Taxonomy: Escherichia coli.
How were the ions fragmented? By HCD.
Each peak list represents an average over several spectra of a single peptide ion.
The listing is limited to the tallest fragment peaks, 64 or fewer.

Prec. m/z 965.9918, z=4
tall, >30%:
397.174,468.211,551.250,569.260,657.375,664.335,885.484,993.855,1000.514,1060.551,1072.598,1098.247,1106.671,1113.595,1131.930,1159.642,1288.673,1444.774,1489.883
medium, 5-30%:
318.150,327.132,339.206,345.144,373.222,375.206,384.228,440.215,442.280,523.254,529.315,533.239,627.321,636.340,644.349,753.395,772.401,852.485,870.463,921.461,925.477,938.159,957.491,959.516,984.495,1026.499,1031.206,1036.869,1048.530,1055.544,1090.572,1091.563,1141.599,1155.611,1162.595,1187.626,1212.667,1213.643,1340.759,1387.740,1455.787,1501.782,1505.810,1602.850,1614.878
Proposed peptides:
- Q(pyro)LN(deam)GATIAEPAPYRDIQGLEHFDKVIDIDQSPIGR | 99%
Intensity explained: 54%; Backbone bonds with an ion: 18 of 34; Protein's organism: Escherichia coli
What each peak is: 551.250 -> b6-H2O, 1060.551 -> y28³⁺, 397.174 -> b4, 993.855 -> y26³⁺, 569.260 -> b6, 664.335 -> b7-H2O, 1113.595 -> y10, 1098.247 -> y29³⁺, 1131.930 -> y30³⁺, 657.375 -> y6, 468.211 -> b5, 885.484 -> y8, 1000.514 -> y9, 1036.869 -> y27³⁺, 1212.667 -> y11, 772.401 -> y7, 870.463 -> y15²⁺, 1455.787 -> y13, 1340.759 -> y12, 442.280 -> y4, 440.215 -> a5, 529.315 -> y5, 1602.850 -> y14, 1155.611 -> y31³⁺, 345.144 -> internal-N(deam)GAT